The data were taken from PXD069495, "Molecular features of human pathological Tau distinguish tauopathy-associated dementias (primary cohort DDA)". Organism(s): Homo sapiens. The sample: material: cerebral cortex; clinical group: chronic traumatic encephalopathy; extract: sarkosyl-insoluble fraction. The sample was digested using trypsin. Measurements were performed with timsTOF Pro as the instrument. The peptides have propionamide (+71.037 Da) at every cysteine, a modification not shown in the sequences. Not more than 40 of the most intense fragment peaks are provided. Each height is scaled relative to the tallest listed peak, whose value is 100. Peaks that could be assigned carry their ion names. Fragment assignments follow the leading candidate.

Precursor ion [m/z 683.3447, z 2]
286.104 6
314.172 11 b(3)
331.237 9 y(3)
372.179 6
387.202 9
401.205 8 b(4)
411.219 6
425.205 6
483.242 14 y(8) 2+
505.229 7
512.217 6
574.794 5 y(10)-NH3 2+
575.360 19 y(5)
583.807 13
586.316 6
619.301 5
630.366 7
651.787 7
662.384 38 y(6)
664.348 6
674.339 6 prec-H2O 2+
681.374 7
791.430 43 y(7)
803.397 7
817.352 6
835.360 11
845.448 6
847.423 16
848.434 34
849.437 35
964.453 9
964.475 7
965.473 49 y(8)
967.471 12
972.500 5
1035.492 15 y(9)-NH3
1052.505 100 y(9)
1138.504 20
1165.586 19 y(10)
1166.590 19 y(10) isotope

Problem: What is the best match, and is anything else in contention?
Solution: AEISCESPFLAK, probability 99%

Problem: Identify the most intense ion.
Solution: m/z 1052.505 is labelled y(9), which refers to the last 9 residues (SCESPFLAK), charge 1+.

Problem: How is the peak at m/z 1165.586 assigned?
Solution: The peak at m/z 1165.586 is assigned to y(10), which represents the last 10 residues (ISCESPFLAK), charge 1+.